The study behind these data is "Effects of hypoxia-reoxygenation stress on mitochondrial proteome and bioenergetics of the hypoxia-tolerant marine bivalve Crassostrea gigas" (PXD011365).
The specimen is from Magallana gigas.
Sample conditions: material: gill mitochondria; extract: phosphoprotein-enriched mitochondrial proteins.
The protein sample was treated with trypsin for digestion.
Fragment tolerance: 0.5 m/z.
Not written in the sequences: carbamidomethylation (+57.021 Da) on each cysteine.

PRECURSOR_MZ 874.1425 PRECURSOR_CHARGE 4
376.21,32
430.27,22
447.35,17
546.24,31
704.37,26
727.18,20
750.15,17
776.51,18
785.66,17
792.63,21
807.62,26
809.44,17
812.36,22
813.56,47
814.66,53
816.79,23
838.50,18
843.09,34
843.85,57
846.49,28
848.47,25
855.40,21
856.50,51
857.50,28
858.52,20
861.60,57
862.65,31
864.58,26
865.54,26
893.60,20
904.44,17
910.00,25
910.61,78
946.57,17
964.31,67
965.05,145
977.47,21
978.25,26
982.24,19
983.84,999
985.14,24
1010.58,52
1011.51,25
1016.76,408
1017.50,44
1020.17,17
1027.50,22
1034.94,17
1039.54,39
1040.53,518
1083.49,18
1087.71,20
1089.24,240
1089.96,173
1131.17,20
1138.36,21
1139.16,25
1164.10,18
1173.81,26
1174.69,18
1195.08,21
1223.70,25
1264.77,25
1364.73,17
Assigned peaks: 376.21 is b_3, 546.24 is b_5, 704.37 is y_6, 846.49 is y_7-H2O, 983.84 is y_26^3, 1016.76 is y_27^3, 1027.50 is y_8, 1040.53 is y_28^3, 1089.24 is y_29^3, 1089.96 is y_19^2, 1264.77 is y_22^2
Best hit: NNFAVGYEASDFTIHTNVNDGAEYCGSIYHK
How sure: strong, 90%
Other candidates: none in contention
Modifications: only the fixed ones | Theoretical neutral mass: 3492.5317 Da | Error: +2.6 ppm | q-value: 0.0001